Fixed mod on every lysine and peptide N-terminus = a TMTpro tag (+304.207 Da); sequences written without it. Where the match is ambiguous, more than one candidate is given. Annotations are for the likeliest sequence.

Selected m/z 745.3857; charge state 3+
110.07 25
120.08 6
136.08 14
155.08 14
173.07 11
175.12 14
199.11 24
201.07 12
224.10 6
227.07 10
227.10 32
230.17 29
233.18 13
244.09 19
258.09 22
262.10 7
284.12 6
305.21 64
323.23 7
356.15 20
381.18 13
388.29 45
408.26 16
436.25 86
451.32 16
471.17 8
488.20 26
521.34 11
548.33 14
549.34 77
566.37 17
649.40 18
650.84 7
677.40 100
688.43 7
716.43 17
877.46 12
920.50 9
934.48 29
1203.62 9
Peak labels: y2 262.10, y4 488.20, y5 920.50, y8 1203.62, y9(2+) 650.84, b1 436.25, b2 549.34, b3 677.40, b5 877.46, b6 934.48, y2-18 244.09, y4-17 471.17, a1 408.26, a2 521.34, a3 649.40, int. GP 155.08, int. PC-28 173.07, int. PE-28 199.11, int. PC 201.07, int. PE 227.10, int. PCG 258.09, int. PAD 284.12, int. PEE 356.15, int. PPAD 381.18, int. DK 548.33, int. PADK 716.43, cleaved tag 305.21
Plausible peptides:
- MLQPCGPPADKPEEN (0.99)
PTMs: only the fixed ones
Elemental formula: C84[13C]14H158N20[15N]4O30S2
Bond coverage: 9 of 14
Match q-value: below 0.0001
Protein match: Splicing factor 3B subunit 5 (SF3B5, Q9BWJ5)
Protein positions: 72-86
Organism: Homo sapiens
Observed mass: 2233.135 Da

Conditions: The sample material stems from Homo sapiens. The sample: strain: LNCaP; material: nuclear lysate. Protease for the digest: trypsin. For these measurements the instrument was Orbitrap Exploris 480 and fragmentation was done by HCD.